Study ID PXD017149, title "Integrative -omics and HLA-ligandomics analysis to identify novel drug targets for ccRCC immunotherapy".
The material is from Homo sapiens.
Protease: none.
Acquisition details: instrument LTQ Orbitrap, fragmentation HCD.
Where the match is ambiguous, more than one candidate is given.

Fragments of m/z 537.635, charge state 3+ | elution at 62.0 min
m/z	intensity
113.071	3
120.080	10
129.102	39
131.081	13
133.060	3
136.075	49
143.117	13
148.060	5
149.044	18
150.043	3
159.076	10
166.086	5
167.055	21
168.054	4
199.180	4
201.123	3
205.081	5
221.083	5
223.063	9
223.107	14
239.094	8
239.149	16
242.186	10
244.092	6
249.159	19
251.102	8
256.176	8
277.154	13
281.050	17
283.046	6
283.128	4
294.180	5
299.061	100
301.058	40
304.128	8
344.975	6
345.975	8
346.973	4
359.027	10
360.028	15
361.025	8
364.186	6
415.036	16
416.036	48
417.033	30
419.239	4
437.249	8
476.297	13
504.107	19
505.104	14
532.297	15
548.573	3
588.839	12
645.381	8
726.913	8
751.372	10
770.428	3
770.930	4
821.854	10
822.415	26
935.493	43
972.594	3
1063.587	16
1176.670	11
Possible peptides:
1. ASYILKLANRLYGE (99%)
Modifications: none
Elemental formula: C74H119N19O21
Calculated monoisotopic mass: 1609.8828 Da
Cleavages seen: 10 of 13
Order not fixed by the main ion series: N9-Y12
Ion assignments: y1 = 148.060, y2 = 205.081, y6 = 751.372, y7 = 822.415, y8 = 935.493, y9 = 1063.587, y9(2+) = 532.297, y10 = 1176.670, y10(2+) = 588.839, y11(2+) = 645.381, y12(2+) = 726.913, y13(2+) = 770.428, b2 = 159.076, b3-18 = 304.128, a2 = 131.081, int. SYI = 364.186, imm(Y) = 136.075, y13(2+)+i = 770.930